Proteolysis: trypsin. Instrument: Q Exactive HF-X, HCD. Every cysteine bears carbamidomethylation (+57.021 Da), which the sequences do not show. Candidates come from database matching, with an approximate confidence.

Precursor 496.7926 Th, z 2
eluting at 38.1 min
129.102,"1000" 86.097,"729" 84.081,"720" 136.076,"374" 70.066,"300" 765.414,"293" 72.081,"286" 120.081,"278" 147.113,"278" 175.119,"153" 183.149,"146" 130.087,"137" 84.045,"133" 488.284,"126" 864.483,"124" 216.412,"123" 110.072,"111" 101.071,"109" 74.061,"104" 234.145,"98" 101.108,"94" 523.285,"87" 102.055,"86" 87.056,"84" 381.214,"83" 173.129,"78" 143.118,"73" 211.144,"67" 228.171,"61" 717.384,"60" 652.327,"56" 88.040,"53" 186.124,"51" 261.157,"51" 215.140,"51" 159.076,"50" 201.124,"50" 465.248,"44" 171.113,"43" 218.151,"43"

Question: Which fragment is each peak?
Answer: y1-H2O at 129.102; L/I immonium at 86.097; K-NH3 immonium at 84.081; y7 at 765.414; V immonium at 72.081; F immonium at 120.081; y1 at 147.113; y1-NH3 at 130.087; E-H2O immonium at 84.045; p-NH3++ at 488.284; y8 at 864.483; y2 at 234.145; a1 at 101.108; y5 at 523.285; E immonium at 102.055; y3 at 381.214; b2-NH3 at 211.144; b2 at 228.171; y6 at 652.327

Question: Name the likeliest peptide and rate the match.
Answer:
#1 KVLEAAFSK | 99%

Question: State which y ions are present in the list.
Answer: y1, y2, y3, y5, y6, y7 and y8.

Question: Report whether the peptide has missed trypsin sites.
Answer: Yes, 1: after K1.